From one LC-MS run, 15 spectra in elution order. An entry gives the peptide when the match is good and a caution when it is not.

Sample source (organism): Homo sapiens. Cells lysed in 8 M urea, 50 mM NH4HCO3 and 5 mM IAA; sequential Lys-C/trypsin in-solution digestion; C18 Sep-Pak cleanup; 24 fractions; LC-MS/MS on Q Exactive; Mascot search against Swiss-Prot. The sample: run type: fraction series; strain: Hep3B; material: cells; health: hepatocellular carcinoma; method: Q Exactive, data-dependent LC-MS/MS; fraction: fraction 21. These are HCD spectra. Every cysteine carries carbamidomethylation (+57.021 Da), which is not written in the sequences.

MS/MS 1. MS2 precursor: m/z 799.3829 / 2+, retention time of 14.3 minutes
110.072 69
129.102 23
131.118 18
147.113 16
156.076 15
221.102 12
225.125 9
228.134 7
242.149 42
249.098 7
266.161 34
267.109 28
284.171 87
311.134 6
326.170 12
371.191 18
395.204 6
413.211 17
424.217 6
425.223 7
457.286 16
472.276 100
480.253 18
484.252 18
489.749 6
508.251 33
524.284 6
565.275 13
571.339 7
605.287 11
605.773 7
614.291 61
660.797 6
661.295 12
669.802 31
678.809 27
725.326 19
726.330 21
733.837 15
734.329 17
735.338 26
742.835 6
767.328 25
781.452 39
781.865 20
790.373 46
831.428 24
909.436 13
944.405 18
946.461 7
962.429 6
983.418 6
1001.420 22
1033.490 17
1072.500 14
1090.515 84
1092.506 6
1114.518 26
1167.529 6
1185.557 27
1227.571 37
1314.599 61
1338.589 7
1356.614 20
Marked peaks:
* 147.113 = y1 +K
* 284.171 = y2 +H
* 413.211 = y3 +E
* 484.252 = y4 +A
* 831.428 = y7 +SFL
* 946.461 = y8 +D
* 1033.490 = y9 +S
* 1090.515 = y10 +G
* 1227.571 = y11 +H
* 614.291 = y11^2
* 1356.614 = y12 +E
* 678.809 = y12^2
* 742.835 = y13^2 +Q
* 242.149 = b2 +LQ
* 371.191 = b3 +E
* 508.251 = b4 +H
* 565.275 = b5 +G
* 767.328 = b7 +SD
* 1001.420 = b9 +SF
* 1114.518 = b10 +L
* 1185.557 = b11 +A
* 1314.599 = b12 +E
* 726.330 = b13^2 +H
* 129.102 = y1-H2O
* 266.161 = y2-H2O
* 395.204 = y3-H2O
* 1072.500 = y10-H2O
* 605.287 = y11-H2O^2
* 605.773 = y11-NH3^2
* 1338.589 = y12-H2O
* 669.802 = y12-H2O^2
* 733.837 = y13-H2O^2
* 734.329 = y13-NH3^2
* 225.125 = b2-NH3
* 983.418 = b9-H2O
* 1167.529 = b11-H2O
* 480.253 = a4
* 790.373 = parent-H2O^2
* 249.098 = internal-EH-H2O
* 267.109 = internal-EH
* 110.072 = imm(H)
Proposed sequence: LQEHGSDSFLAEHK
Posterior probability: 99%

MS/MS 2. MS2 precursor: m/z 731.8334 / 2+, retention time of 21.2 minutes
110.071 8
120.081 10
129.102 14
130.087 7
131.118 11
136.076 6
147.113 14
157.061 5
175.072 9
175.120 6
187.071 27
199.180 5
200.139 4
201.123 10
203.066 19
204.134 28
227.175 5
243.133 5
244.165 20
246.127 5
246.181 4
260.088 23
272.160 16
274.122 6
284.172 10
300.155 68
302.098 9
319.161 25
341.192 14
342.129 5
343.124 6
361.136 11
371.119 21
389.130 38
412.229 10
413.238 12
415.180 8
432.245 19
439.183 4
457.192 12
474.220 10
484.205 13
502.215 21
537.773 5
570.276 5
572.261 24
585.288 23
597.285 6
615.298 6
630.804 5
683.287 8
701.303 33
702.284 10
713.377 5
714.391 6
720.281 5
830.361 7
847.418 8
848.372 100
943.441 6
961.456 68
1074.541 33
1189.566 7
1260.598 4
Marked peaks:
* 147.113 = y1 +K
* 284.172 = y2 +H
* 341.192 = y3 +G
* 412.229 = y4 +A
* 572.261 = y5 +C
* 701.303 = y6 +E
* 848.372 = y7 +F
* 961.456 = y8 +L
* 1074.541 = y9 +L
* 537.773 = y9^2
* 1260.598 = y11 +GE
* 630.804 = y11^2
* 203.066 = b2 +SD
* 260.088 = b3 +G
* 389.130 = b4 +E
* 502.215 = b5 +L
* 615.298 = b6 +L
* 129.102 = y1-H2O
* 130.087 = y1-NH3
* 683.287 = y6-H2O
* 830.361 = y7-H2O
* 943.441 = y8-H2O
* 371.119 = b4-H2O
* 484.205 = b5-H2O
* 597.285 = b6-H2O
* 175.072 = a2
* 361.136 = a4
* 474.220 = a5
* 187.071 = internal-GE
* 199.180 = internal-LL-CO
* 227.175 = internal-LL
* 243.133 = internal-EL
* 300.155 = internal-GEL
* 302.098 = internal-DGE
* 413.238 = internal-GELL
* 415.180 = internal-DGEL
* 110.071 = imm(H)
* 120.081 = imm(F)
Proposed sequence: SDGELLFECAGHK
Posterior probability: 99%

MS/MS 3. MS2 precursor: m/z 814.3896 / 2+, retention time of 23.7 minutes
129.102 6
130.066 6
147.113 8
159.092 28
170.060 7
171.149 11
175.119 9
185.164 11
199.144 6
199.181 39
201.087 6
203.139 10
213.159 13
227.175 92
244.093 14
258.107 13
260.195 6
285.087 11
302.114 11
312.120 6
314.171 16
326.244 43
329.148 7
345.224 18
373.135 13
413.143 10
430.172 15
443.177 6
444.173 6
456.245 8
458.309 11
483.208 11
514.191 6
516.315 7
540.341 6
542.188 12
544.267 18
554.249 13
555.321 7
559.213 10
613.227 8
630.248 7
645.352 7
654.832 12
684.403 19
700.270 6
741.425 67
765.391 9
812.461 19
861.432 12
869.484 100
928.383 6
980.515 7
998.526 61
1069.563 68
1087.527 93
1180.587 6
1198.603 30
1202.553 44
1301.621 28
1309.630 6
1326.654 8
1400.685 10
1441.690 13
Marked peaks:
* 175.119 = y1 +R
* 345.224 = y3 +GL
* 458.309 = y4 +L
* 684.403 = y6 +PE
* 741.425 = y7 +G
* 812.461 = y8 +A
* 869.484 = y9 +G
* 998.526 = y10 +E
* 1069.563 = y11 +A
* 1198.603 = y12 +E
* 1326.654 = y13 +Q
* 1441.690 = y14 +D
* 302.114 = b2 +WD
* 430.172 = b3 +Q
* 559.213 = b4 +E
* 630.248 = b5 +A
* 980.515 = y10-H2O
* 1180.587 = y12-H2O
* 1309.630 = y13-NH3
* 654.832 = y13-H2O^2
* 413.143 = b3-NH3
* 542.188 = b4-NH3
* 613.227 = b5-NH3
* 201.087 = internal-EA
* 244.093 = internal-DQ
* 258.107 = internal-QE
* 329.148 = internal-QEA
* 373.135 = internal-DQE
* 444.173 = internal-DQEA
* 159.092 = imm(W)
Proposed sequence: WDQEAEGAGPELGLR
Posterior probability: 99%

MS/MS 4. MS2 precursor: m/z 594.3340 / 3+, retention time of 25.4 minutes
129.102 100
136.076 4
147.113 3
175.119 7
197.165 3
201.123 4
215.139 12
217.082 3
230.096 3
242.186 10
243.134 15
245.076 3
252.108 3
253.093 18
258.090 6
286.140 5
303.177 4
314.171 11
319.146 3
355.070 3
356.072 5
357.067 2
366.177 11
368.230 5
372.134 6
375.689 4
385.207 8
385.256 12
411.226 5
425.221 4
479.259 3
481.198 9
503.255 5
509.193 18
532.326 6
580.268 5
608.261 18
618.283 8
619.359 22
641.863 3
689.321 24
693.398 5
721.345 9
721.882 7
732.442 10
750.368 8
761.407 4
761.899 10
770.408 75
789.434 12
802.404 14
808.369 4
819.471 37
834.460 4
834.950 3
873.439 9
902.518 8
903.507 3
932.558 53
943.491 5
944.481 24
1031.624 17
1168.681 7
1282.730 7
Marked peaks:
* 175.119 = y1 +R
* 385.256 = y3 +PI
* 532.326 = y4 +F
* 619.359 = y5 +S
* 732.442 = y6 +L
* 819.471 = y7 +S
* 932.558 = y8 +L
* 1031.624 = y9 +V
* 1168.681 = y10 +H
* 1282.730 = y11 +N
* 641.863 = y11^2
* 721.882 = y12^2 +C
* 770.408 = y13^2 +P
* 834.460 = y14^2 +K
* 242.186 = b2 +IK
* 750.368 = b6
* 375.689 = b6^2
* 425.221 = b7^2 +V
* 368.230 = y3-NH3
* 761.407 = y13-H2O^2
* 761.899 = y13-NH3^2
* 201.123 = internal-LS
* 230.096 = internal-PC-CO
* 252.108 = internal-NH
* 258.090 = internal-PC
* 372.134 = internal-PCN
* 509.193 = internal-PCNH
* 608.261 = internal-PCNHV
* 721.345 = internal-PCNHVL
Proposed sequence: IKPCNHVLSLSFPIR
Posterior probability: 99%

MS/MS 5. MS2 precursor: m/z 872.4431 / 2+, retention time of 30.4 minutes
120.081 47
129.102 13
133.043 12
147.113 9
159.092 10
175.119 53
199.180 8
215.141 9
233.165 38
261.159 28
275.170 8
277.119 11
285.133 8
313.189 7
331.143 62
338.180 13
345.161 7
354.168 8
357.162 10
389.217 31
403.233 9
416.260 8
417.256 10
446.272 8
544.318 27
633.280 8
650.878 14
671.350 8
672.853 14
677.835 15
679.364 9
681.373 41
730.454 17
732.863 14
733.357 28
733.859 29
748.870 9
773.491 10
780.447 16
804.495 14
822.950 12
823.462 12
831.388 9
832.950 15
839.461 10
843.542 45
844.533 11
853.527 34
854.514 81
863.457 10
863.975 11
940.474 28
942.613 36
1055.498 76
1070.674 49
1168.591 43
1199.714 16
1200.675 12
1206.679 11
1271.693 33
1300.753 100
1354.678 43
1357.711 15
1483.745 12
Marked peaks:
* 175.119 = y1 +R
* 416.260 = y3 +LQ
* 544.318 = y4 +Q
* 681.373 = y5 +H
* 780.447 = y6 +V
* 940.474 = y7 +C
* 1055.498 = y8 +D
* 1168.591 = y9 +L
* 1354.678 = y10 +W
* 677.835 = y10^2
* 261.159 = b2 +FL
* 389.217 = b3 +Q
* 732.863 = y11-H2O^2
* 733.357 = y11-NH3^2
* 671.350 = b5-NH3
* 233.165 = a2
* 120.081 = imm(F)
* 133.043 = imm(C(cam))
* 159.092 = imm(W)
* 733.859 = y11-NH3^2 13C
Proposed sequence: FLQWLDCVHQLQR at M+1
Posterior probability: 90%

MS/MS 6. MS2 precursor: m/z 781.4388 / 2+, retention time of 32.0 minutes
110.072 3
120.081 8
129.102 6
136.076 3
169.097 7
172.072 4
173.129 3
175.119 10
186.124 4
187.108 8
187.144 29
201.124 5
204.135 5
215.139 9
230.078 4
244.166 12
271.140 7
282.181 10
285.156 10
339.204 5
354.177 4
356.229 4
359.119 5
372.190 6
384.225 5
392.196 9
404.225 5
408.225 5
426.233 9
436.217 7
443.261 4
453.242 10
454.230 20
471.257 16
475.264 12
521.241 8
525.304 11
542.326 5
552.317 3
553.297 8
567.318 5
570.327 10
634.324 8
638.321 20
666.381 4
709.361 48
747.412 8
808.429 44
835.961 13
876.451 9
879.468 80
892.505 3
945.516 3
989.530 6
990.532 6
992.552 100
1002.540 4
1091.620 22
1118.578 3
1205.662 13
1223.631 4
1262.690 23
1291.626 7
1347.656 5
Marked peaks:
* 175.119 = y1 +R
* 404.225 = y3 +TQ
* 475.264 = y4 +A
* 638.321 = y5 +Y
* 709.361 = y6 +A
* 808.429 = y7 +V
* 879.468 = y8 +A
* 992.552 = y9 +L
* 1091.620 = y10 +V
* 1205.662 = y11 +N
* 1262.690 = y12 +G
* 187.108 = b2 +VS
* 471.257 = b5 +LGN
* 570.327 = b6 +V
* 169.097 = b2-H2O
* 282.181 = b3-H2O
* 339.204 = b4-H2O
* 453.242 = b5-H2O
* 454.230 = b5-NH3
* 552.317 = b6-H2O
* 553.297 = b6-NH3
* 666.381 = b7-NH3
* 443.261 = a5
* 542.326 = a6
* 172.072 = internal-GN
* 173.129 = internal-SL-CO
* 201.124 = internal-SL
* 271.140 = internal-GNV
* 285.156 = internal-LGN
* 372.190 = internal-SLGN
* 384.225 = internal-LGNV
* 136.076 = imm(Y)
Proposed sequence: VSLGNVLAVAYATQR
Posterior probability: 99%

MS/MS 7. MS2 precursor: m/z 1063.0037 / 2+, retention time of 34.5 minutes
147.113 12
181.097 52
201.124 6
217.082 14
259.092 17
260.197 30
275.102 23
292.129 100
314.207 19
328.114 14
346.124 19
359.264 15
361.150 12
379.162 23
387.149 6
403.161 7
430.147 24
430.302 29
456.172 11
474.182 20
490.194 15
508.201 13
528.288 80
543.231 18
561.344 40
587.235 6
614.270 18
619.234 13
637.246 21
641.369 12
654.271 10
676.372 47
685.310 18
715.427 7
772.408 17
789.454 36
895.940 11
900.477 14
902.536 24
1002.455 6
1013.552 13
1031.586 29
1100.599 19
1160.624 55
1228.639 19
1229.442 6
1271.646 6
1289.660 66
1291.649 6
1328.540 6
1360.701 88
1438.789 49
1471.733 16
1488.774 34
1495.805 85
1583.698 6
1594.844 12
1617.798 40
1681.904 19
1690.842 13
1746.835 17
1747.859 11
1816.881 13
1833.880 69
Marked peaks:
* 147.113 = y1 +K
* 260.197 = y2 +L
* 359.264 = y3 +V
* 430.302 = y4 +A
* 561.344 = y5 +M
* 676.372 = y6 +D
* 789.454 = y7 +L
* 902.536 = y8 +L
* 1031.586 = y9 +E
* 1160.624 = y10 +E
* 1289.660 = y11 +E
* 1360.701 = y12 +A
* 1488.774 = y13 +Q
* 1617.798 = y14 +E
* 1746.835 = y15 +E
* 1833.880 = y16 +S
* 292.129 = b2 +YQ
* 379.162 = b3 +S
* 508.201 = b4 +E
* 637.246 = b5 +E
* 1271.646 = y11-H2O
* 1471.733 = y13-NH3
* 275.102 = b2-NH3
* 361.150 = b3-H2O
* 490.194 = b4-H2O
* 619.234 = b5-H2O
* 217.082 = internal-SE
* 259.092 = internal-EE
* 328.114 = internal-SEE-H2O
* 346.124 = internal-SEE
* 387.149 = internal-EEQ
* 474.182 = internal-QSEE
Proposed sequence: YQSEEQAEEELLDMAVLK
Posterior probability: 99%

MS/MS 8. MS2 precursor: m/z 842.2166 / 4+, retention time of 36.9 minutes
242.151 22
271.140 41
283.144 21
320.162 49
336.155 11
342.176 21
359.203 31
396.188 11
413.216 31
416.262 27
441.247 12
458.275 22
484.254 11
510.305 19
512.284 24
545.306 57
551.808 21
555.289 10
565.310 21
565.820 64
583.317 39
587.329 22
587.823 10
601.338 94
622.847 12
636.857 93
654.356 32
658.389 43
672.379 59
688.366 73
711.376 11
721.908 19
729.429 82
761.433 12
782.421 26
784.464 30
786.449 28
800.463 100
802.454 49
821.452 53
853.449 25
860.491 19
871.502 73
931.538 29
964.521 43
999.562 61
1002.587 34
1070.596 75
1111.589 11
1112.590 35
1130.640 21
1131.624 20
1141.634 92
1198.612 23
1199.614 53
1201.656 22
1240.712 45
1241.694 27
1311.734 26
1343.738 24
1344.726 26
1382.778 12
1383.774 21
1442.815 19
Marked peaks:
* 416.262 = y3 +QLR
* 545.306 = y4 +E
* 658.389 = y5 +L
* 729.429 = y6 +A
* 800.463 = y7 +A
* 871.502 = y8 +A
* 999.562 = y9 +Q
* 1070.596 = y10 +A
* 1141.634 = y11 +A
* 1240.712 = y12 +V
* 1311.734 = y13 +A
* 1382.778 = y14 +A
* 565.310 = b6
* 761.433 = b8 +PV
* 860.491 = b9 +V
* 931.538 = b10 +A
* 1002.587 = b11 +A
* 1130.640 = b12 +Q
* 565.820 = b12^2
* 1201.656 = b13 +A
* 601.338 = b13^2
* 636.857 = b14^2 +A
* 1343.738 = b15 +A
* 672.379 = b15^2
* 1442.815 = b16 +V
* 721.908 = b16^2
* 821.452 = b18^2 +QA
* 242.151 = internal-QL
* 271.140 = internal-AAQ
* 342.176 = internal-AAQA
* 1383.774 = y14 13C
Proposed sequence: VSLAGHPVVAAQAAAVQAAAAQAAVAAQAAALEQLR at M+1
Posterior probability: 90%

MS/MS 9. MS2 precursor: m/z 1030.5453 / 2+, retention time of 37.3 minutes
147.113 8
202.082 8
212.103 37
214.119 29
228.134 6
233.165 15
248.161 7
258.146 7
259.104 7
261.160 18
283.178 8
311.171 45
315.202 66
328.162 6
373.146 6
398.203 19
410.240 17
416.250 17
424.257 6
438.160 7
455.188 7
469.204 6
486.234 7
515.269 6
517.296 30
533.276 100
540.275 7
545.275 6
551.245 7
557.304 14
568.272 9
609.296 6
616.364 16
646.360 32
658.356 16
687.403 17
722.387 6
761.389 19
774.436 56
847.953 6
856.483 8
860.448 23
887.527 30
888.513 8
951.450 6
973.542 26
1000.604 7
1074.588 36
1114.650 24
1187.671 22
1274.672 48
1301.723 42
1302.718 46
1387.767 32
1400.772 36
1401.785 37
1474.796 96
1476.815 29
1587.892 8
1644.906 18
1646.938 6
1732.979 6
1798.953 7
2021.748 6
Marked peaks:
* 147.113 = y1 +K
* 315.202 = y3 +PA
* 416.250 = y4 +T
* 517.296 = y5 +T
* 616.364 = y6 +V
* 687.403 = y7 +A
* 774.436 = y8 +S
* 887.527 = y9 +I
* 1000.604 = y10 +L
* 1114.650 = y11 +N
* 1274.672 = y12 +C
* 1387.767 = y13 +L
* 1474.796 = y14 +S
* 1587.892 = y15 +I
* 1644.906 = y16 +G
* 214.119 = b2 +VN
* 328.162 = b3 +N
* 455.188 = b5-NH3
* 568.272 = b6-NH3
* 258.146 = internal-SGI
* 259.104 = internal-NSG
* 373.146 = internal-NNSG
Proposed sequence: VNNSGISLCNLISAVTTPAK at M+1
Posterior probability: 90%

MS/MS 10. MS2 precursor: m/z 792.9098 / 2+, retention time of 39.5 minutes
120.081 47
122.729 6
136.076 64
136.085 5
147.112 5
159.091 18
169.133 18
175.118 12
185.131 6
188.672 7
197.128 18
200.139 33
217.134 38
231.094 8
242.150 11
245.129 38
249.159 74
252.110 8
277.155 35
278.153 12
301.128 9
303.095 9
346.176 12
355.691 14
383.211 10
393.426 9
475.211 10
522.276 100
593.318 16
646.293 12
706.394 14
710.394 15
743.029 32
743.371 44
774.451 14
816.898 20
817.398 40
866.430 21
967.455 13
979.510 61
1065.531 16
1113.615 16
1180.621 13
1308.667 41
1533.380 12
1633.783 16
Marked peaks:
* 147.112 = y1 +K
* 278.153 = y2 +M
* 522.276 = y4 +PF
* 593.318 = y5 +A
* 706.394 = y6 +L
* 866.430 = y7 +C
* 979.510 = y8 +L
* 1308.667 = y11 +ESL
* 277.155 = b2 +YL
* 249.159 = a2
* 185.131 = internal-LA
* 217.134 = internal-PF-CO
* 245.129 = internal-PF
* 120.081 = imm(F)
* 136.076 = imm(Y)
Proposed sequence: YLESLLCLAPFMK
Posterior probability: 99%

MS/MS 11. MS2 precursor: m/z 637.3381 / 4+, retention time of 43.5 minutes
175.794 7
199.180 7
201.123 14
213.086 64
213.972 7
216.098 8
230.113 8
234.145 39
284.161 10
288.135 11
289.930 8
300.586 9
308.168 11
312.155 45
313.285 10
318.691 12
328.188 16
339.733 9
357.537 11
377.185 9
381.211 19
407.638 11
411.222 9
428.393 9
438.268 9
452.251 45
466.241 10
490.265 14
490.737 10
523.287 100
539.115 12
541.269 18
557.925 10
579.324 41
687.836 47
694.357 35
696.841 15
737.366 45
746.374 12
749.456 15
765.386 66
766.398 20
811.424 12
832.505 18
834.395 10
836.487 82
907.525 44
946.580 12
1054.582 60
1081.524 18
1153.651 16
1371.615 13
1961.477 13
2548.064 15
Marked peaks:
* 234.145 = y2 +SK
* 381.211 = y3 +F
* 452.251 = y4 +A
* 523.287 = y5 +A
* 318.691 = y6^2 +L
* 749.456 = y7 +I
* 836.487 = y8 +S
* 907.525 = y9 +A
* 1054.582 = y10 +F
* 1153.651 = y11 +V
* 308.168 = b3 +GIH
* 466.241 = b5 +SA
* 579.324 = b6 +I
* 694.357 = b7 +D
* 765.386 = b8 +A
* 490.737 = b10^2 +SQ
* 1081.524 = b11 +T
* 541.269 = b11^2
* 696.841 = b14^2 +PDV
* 746.374 = b15^2 +V
* 687.836 = b14-H2O^2
* 737.366 = b15-H2O^2
* 201.123 = internal-SI
* 213.086 = internal-PD
* 216.098 = internal-SQ
* 230.113 = internal-QT
* 312.155 = internal-PDV
* 377.185 = internal-AAFS
* 411.222 = internal-PDVV
Proposed sequence: GIHSAIDASQTPDVVFASILAAFSK at M+1
Posterior probability: 90%

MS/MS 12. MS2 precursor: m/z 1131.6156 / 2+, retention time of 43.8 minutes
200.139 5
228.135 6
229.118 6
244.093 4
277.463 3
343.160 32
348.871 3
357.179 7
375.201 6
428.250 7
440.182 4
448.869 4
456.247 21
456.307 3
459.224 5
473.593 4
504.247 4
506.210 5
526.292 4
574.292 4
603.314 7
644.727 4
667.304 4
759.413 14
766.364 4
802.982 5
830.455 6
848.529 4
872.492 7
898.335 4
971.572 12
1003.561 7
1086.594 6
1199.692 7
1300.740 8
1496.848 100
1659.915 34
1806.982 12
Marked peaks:
* 759.413 = y6
* 872.492 = y7 +L
* 971.572 = y8 +V
* 1086.594 = y9 +D
* 1199.692 = y10 +L
* 1300.740 = y11 +T
* 1496.848 = y13 +PV
* 1659.915 = y14 +Y
* 830.455 = y14^2
* 1806.982 = y15 +F
* 229.118 = b2 +VE
* 343.160 = b3 +N
* 456.247 = b4 +L
* 603.314 = b5 +F
* 766.364 = b6 +Y
* 428.250 = a4
* 200.139 = internal-NL-CO
* 228.135 = internal-NL
* 244.093 = internal-EN
* 357.179 = internal-ENL
* 375.201 = internal-NLF
* 504.247 = internal-ENLF
Proposed sequence: VENLFYPVTLDVLHQIFSK
Posterior probability: 99%

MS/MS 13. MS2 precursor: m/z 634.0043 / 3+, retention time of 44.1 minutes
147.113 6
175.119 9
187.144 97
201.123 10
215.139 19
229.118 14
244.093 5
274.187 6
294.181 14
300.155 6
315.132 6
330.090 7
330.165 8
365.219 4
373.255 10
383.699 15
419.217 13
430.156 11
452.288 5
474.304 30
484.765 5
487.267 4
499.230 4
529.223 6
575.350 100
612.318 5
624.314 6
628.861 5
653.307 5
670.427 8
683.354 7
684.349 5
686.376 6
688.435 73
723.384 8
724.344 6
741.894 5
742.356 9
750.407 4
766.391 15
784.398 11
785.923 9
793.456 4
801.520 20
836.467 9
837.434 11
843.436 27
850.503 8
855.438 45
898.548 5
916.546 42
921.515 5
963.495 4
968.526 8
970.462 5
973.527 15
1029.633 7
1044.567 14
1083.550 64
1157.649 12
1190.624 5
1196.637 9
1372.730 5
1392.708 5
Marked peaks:
* 147.113 = y1 +K
* 294.181 = y2 +F
* 365.219 = y3 +A
* 624.314 = y5 +QM
* 723.384 = y6 +V
* 836.467 = y7 +L
* 973.527 = y8 +H
* 487.267 = y8^2
* 1044.567 = y9 +A
* 1157.649 = y10 +L
* 628.861 = y11^2 +V
* 686.376 = y12^2 +D
* 750.407 = y13^2 +Q
* 785.923 = y14^2 +A
* 843.436 = y15^2 +D
* 215.139 = b2 +TL
* 330.165 = b3 +D
* 741.894 = y13-NH3^2
* 187.144 = a2
* 300.155 = internal-LDA
* 315.132 = internal-DAQ
* 430.156 = internal-DAQD
Proposed sequence: TLDAQDVLAHLVQMAFK
Posterior probability: 99%

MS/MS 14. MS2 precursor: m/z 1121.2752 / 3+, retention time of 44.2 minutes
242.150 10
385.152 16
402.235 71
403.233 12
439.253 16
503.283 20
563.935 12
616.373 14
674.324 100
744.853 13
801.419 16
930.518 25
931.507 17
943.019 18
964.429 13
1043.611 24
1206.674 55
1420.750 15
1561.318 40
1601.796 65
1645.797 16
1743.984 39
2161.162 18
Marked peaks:
* 402.235 = y4
* 503.283 = y5 +T
* 616.373 = y6 +L
* 930.518 = y9 +NSI
* 1043.611 = y10 +I
* 1206.674 = y11 +Y
* 1743.984 = y16
* 242.150 = b2 +QL
* 385.152 = b3-NH3
* 1601.796 = b14-NH3
* 439.253 = internal-PLID
Proposed sequence: QLCETSTPLHPQLLPLIDVYINSILTPASK
Posterior probability: 90%

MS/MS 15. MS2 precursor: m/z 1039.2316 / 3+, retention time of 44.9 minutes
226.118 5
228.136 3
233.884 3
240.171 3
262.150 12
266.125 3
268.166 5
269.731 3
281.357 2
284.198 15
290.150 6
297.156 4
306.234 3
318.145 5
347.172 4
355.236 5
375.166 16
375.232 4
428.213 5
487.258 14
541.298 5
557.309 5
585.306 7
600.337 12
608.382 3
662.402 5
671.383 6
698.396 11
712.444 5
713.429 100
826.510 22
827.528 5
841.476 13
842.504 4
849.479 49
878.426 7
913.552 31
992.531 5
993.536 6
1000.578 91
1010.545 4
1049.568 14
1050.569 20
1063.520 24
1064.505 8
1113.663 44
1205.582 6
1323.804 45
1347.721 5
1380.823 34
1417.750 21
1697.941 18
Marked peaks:
* 262.150 = y2 +SR
* 375.232 = y3 +L
* 713.429 = y6 +PQL
* 826.510 = y7 +L
* 913.552 = y8 +S
* 1000.578 = y9 +S
* 1113.663 = y10 +I
* 1323.804 = y12 +PI
* 662.402 = y12^2
* 1380.823 = y13 +G
* 1697.941 = y16 +PGY
* 849.479 = y16^2
* 284.198 = b3 +LVA
* 355.236 = b4 +A
* 712.444 = b7 +PLF
* 841.476 = b8 +E
* 1417.750 = b13
* 226.118 = internal-PQ
* 268.166 = internal-GPI
* 318.145 = internal-PGY
* 375.166 = internal-PGYG
* 487.258 = internal-PLFE
* 585.306 = internal-PGYGPI
* 600.337 = internal-PLFEL
Proposed sequence: LVAAPLFELYDNAPGYGPIISSLPQLLSR at M+1
Posterior probability: 80%
Next best: LVAAPLFELYDN(deam)APGYGPIISSLPQLLSR (5%)
Either deamidation, or the instrument picked a heavier isotope.